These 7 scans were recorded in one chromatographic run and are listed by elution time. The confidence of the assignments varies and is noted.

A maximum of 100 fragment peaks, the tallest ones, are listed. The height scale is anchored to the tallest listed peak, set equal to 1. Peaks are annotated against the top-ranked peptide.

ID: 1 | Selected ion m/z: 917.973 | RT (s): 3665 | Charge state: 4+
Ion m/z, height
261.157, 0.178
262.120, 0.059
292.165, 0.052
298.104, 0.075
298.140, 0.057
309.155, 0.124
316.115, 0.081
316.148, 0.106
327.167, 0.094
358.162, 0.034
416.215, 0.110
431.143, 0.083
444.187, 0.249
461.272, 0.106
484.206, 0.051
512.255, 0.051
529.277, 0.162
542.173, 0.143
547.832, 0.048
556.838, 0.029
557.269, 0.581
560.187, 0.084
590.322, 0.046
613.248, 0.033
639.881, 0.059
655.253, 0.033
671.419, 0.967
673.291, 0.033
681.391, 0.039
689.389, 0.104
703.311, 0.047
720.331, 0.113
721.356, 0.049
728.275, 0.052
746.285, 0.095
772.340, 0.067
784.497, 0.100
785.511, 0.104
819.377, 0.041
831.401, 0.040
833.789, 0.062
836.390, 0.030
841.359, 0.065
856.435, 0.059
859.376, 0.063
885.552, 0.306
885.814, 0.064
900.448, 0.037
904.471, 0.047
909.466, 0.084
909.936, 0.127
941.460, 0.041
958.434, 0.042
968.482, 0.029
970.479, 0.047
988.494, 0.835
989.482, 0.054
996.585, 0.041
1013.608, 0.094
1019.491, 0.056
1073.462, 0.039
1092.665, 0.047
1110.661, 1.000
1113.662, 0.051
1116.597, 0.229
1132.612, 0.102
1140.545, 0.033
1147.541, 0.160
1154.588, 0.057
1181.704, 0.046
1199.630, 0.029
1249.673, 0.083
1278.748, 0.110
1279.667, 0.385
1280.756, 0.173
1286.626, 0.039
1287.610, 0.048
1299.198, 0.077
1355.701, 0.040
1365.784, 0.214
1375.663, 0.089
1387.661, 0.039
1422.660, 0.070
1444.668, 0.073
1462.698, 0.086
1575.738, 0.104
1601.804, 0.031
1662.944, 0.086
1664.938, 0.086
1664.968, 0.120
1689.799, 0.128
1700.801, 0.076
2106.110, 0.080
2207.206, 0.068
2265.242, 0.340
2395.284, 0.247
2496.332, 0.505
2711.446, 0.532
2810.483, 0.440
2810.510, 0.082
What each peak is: 671.419 = y6 | 784.497 = y7 +L | 885.552 = y8 +T | 1013.608 = y9 +Q | 1110.661 = y10 +P | 1181.704 = y11 +A | 1278.748 = y12 +P | 639.881 = y12(2+) | 1365.784 = y13 +S | 1662.944 = y16 +PTV | 316.148 = b3 +SVE | 746.285 = b7 | 859.376 = b8 +I | 958.434 = b9 +V | 1073.462 = b10 +D | 996.585 = y9-17 | 1092.665 = y10-18 | 298.140 = b3-18 | 484.206 = b5-18 | 613.248 = b6-18 | 728.275 = b7-18 | 841.359 = b8-18 | 298.104 = EGE-18 internal | 309.155 = PQT-18 internal | 316.115 = EGE internal | 327.167 = PQT internal | 358.162 = EDI internal | 431.143 = GEED internal
Peptide: SVEGEEDIVDVTMGNTAEKPTVSPAPQTLPASIKR picked at isotope +2 (confidence 45%); or SVEGEEDIVDVTMGN(deam)TAEKPTVSPAPQTLPASIKR picked at isotope +1 (confidence 40%)
Source protein: ubiquitinyl hydrolase 1 (SMACR_01914, A0A8S8ZT38) | Observed mass: 3667.863 Da (M+2 peak)

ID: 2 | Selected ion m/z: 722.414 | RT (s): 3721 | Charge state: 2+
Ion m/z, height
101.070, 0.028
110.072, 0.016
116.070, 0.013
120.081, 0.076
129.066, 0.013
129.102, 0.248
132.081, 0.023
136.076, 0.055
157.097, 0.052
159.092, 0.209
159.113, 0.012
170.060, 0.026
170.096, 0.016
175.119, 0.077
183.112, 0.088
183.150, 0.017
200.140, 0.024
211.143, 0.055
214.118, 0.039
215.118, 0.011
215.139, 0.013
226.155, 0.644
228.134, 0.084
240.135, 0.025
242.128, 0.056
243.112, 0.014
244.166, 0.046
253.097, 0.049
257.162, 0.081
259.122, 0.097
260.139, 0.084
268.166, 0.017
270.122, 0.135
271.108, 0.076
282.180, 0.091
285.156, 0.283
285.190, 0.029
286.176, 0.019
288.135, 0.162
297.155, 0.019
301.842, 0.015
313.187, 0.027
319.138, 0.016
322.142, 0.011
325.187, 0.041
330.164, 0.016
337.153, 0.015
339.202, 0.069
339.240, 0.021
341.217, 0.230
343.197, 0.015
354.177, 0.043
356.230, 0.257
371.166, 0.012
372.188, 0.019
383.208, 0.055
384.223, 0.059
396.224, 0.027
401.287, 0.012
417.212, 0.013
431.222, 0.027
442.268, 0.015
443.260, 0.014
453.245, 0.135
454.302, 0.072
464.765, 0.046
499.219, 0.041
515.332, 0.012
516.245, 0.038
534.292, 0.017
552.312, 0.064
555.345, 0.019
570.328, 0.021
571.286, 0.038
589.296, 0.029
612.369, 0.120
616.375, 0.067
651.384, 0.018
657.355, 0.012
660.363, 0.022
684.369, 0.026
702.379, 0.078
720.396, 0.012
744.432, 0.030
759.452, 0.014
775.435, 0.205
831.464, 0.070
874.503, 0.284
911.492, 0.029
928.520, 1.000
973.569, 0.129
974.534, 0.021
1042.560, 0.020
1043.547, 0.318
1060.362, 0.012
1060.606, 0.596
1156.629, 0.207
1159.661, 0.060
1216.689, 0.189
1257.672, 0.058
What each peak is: 116.070 = y1 +P | 244.166 = y2 +K | 341.217 = y3 +P | 454.302 = y4 +L | 555.345 = y5 +T | 612.369 = y6 +G | 775.435 = y7 +Y | 874.503 = y8 +V | 973.569 = y9 +V | 1060.606 = y10 +S | 1159.661 = y11 +V | 1216.689 = y12 +G | 129.066 = b2 +AG | 228.134 = b3 +V | 285.156 = b4 +G | 384.223 = b5 +V | 570.328 = b7 +SV | 226.155 = y2-18 | 453.245 = b6-18 | 552.312 = b7-18 | 651.384 = b8-18 | 101.070 = a2 | 200.140 = a3 | 257.162 = a4 | 356.230 = a5 | 214.118 = GVG internal | 268.166 = VSV-18 internal | 286.176 = VSV internal | 313.187 = GVGV internal | 322.142 = YGT internal | 339.240 = LPK internal | 343.197 = VGVS internal | 136.076 = imm Y
Peptide: AGVGVSVVYGTLPKP (confidence 99%)
Modified residues: none | Source protein: coproporphyrinogen oxidase (SMACR_02306, A0A8S8ZYG4) | Observed mass: 1442.813 Da | Order not fixed by the main ion series: A1-G2

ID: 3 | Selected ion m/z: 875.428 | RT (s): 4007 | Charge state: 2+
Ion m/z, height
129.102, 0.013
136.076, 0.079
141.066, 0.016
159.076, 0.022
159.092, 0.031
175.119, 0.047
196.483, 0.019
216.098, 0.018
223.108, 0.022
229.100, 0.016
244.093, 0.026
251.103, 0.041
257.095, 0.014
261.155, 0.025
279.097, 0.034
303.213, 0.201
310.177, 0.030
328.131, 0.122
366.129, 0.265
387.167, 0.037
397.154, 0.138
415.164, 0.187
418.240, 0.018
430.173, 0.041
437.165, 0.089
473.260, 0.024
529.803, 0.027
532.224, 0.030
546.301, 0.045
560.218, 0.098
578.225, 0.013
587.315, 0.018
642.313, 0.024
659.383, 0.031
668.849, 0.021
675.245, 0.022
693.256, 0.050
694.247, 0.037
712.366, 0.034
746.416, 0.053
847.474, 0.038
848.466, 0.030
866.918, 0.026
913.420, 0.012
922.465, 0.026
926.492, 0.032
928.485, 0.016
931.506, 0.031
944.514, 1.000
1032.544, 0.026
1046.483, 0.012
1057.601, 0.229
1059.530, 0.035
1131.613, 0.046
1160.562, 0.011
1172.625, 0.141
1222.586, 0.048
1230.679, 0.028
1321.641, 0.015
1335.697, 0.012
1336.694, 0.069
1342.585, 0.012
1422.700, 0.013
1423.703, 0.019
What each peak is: 175.119 = y1 +R | 303.213 = y2 +K | 418.240 = y3 +D | 546.301 = y4 +Q | 659.383 = y5 +L | 746.416 = y6 +S | 944.514 = y8 +PT | 1057.601 = y9 +L | 1172.625 = y10 +D | 1335.697 = y11 +Y | 257.095 = b2 +C(pyrocam)I | 328.131 = b3 +A | 415.164 = b4 +S | 578.225 = b5 +Y | 693.256 = b6 +D | 397.154 = b4-18 | 560.218 = b5-18 | 675.245 = b6-18 | 229.100 = a2 | 387.167 = a4 | 866.918 = precursor-17(2+) | 141.066 = AS-18 internal | 159.076 = AS internal | 216.098 = QD-28 internal | 223.108 = SY-28 internal | 244.093 = QD internal | 251.103 = SY internal | 279.097 = YD internal | 366.129 = SYD internal | 437.165 = ASYD internal | 642.313 = PTSLQD internal | 136.076 = imm Y
Peptide: C(pyrocam)IASYDLPTSLQDKR (confidence 75%); or something else (confidence 25%)
Observed mass: 1748.841 Da

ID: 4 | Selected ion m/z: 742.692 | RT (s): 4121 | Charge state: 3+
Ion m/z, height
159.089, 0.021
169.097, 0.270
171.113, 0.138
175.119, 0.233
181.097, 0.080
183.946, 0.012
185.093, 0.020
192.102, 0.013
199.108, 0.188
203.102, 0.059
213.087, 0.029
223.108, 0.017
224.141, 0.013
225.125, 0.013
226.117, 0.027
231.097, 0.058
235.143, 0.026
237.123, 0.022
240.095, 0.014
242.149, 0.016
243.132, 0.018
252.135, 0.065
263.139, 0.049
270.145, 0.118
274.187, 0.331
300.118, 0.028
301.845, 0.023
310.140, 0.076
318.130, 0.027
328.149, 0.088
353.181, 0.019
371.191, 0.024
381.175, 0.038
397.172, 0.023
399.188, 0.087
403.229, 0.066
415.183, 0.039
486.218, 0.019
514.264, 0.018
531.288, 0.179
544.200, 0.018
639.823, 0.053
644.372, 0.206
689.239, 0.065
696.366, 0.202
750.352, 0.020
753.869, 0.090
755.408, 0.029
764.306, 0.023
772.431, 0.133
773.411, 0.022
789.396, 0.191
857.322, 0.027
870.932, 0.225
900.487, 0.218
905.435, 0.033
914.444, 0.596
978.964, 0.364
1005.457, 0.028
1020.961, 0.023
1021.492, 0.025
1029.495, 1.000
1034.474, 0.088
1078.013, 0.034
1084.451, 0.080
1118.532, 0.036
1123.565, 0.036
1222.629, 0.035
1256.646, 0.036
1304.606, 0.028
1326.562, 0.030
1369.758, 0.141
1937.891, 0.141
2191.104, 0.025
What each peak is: 175.119 = y1 +R | 274.187 = y2 +V | 403.229 = y3 +E | 531.288 = y4 +Q | 644.372 = y5 +I | 772.431 = y6 +Q | 900.487 = y7 +Q | 1256.646 = y11 | 753.869 = y13(2+) +D(na)I | 789.396 = y14(2+) +A | 870.932 = y15(2+) +Y | 914.444 = y16(2+) +S | 978.964 = y17(2+) +E | 1029.495 = y18(2+) +T | 1078.013 = y19(2+) +P | 169.097 = b2 +AP | 270.145 = b3 +T | 399.188 = b4 +E | 486.218 = b5 +S | 857.322 = b8 +YAD(na) | 1084.451 = b11 +IGG | 514.264 = y4-17 | 755.408 = y6-17 | 905.435 = y16-18(2+) | 252.135 = b3-18 | 381.175 = b4-18 | 242.149 = a3 | 371.191 = a4 | 171.113 = IG internal | 181.097 = PT-18 internal | 199.108 = PT internal | 203.102 = TE-28 internal | 213.087 = TE-18 internal | 225.125 = LE-18 internal | 231.097 = TE internal | 243.132 = LE internal | 300.118 = TES-18 internal | 310.140 = PTE-18 internal | 318.130 = TES internal | 328.149 = PTE internal | 415.183 = PTES internal
Peptide: APTESYADIGGLEQQIQEVR, carrying a sodium ion in place of a proton (+21.982 Da) at an undetermined site (confidence 90%)
Source protein: 26S proteasome regulatory subunit 4 homolog (SMACR_03926, A0A8S8ZW13) | Observed mass: 2225.054 Da

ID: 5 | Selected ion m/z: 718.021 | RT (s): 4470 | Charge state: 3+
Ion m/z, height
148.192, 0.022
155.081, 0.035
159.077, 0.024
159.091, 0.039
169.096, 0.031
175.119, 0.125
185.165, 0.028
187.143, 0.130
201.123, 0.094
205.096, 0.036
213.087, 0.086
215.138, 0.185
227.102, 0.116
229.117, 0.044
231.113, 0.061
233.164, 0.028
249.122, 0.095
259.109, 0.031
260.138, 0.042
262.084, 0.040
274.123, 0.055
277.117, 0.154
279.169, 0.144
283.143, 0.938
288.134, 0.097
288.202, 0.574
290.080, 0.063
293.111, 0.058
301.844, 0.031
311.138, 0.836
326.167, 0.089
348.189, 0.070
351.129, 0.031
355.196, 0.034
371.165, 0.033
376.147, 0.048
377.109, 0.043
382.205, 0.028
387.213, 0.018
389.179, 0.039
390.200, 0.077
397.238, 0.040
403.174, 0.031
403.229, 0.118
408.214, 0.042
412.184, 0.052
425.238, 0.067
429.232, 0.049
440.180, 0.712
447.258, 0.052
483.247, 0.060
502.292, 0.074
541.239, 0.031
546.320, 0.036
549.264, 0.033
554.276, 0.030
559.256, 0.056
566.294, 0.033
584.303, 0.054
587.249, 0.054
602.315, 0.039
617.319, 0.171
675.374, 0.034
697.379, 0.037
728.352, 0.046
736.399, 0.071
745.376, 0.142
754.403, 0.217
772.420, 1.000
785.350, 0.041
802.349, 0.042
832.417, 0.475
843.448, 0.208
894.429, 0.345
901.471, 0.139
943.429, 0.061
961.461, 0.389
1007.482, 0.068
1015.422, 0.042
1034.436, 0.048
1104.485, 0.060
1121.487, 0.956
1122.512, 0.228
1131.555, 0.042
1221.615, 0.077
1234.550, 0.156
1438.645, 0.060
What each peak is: 348.189 = y3 +SNK | 447.258 = y4 +V | 546.320 = y5 +V | 675.374 = y6 +E | 772.420 = y7 +P | 843.448 = y8 +A | 745.376 = y14(2+) | 288.134 = b2 +TW | 389.179 = b3 +T | 754.403 = y7-18 | 371.165 = b3-18 | 802.349 = b7-18 | 260.138 = a2 | 159.091 = imm W
Peptide: TWTLC(cam)GTPDYLAPEVVSNK picked at isotope +1 (confidence 99%)
Modified residues: carbamidomethylation on C5 | Source protein: cAMP-dependent protein kinase (SMACR_07080, A0A8S8ZHK5) | Observed mass: 2151.041 Da (M+1 peak) | Order not fixed by the main ion series: T1-W2, L4-C5, G6-L11, S17-K19

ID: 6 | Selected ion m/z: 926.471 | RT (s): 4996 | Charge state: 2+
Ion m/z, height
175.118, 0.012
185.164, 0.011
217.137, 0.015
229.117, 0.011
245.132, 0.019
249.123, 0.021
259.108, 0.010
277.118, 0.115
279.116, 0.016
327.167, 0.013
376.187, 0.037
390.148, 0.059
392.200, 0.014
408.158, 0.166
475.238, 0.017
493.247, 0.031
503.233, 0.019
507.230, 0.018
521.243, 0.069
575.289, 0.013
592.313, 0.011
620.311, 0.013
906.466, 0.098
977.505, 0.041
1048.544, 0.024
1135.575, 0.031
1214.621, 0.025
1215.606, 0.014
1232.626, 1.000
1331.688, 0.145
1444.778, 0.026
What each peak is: 175.118 = y1 +R | 906.466 = y8 | 977.505 = y9 +A | 1048.544 = y10 +A | 1135.575 = y11 +S | 1232.626 = y12 +P | 1331.688 = y13 +V | 1444.778 = y14 +I | 277.118 = b2 +EF | 408.158 = b3 +M | 521.243 = b4 +I | 620.311 = b5 +V | 1214.621 = y12-18 | 1215.606 = y12-17 | 259.108 = b2-18 | 390.148 = b3-18 | 503.233 = b4-18 | 249.123 = a2 | 493.247 = a4 | 592.313 = a5 | 217.137 = MI-28 internal | 245.132 = MI internal | 279.116 = FM internal | 327.167 = PSAA internal | 392.200 = FMI internal
Peptide: EFMIVPSAAPSFSEALR (confidence 99%)
Modified residues: none | Source protein: Enolase (SMACR_00379, A0A8S8ZQ61) | Observed mass: 1850.927 Da | Order not fixed by the main ion series: E1-F2, P10-L16

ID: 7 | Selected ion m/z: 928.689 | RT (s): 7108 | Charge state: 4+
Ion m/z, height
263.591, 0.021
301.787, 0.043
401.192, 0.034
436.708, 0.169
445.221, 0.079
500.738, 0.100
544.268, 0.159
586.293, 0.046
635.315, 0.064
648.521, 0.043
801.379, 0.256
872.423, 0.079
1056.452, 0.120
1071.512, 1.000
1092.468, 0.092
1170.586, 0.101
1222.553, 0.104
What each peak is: 544.268 = y10(2+)
Peptide: MFEPKPATPGNELGEKPSC(cam)ETVHSNATIGEPEEK picked at isotope +1 (confidence 60%); or something else (confidence 40%)
Observed mass: 3710.727 Da (M+1 peak)

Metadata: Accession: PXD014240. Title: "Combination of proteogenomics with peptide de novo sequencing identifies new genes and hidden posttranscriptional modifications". The biological material was derived from Sordaria macrospora. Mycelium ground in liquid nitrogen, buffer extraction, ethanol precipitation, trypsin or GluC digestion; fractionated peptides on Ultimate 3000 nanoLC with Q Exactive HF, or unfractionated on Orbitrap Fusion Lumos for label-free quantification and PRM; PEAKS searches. Sample details: strain: R19027 (wild type); genotype: wild type; genome: PRJNA391581; material: mycelium; time: 7 days; medium: BMM liquid medium; method: trypsin digestion, pH 8. Protein digestion was performed with trypsin.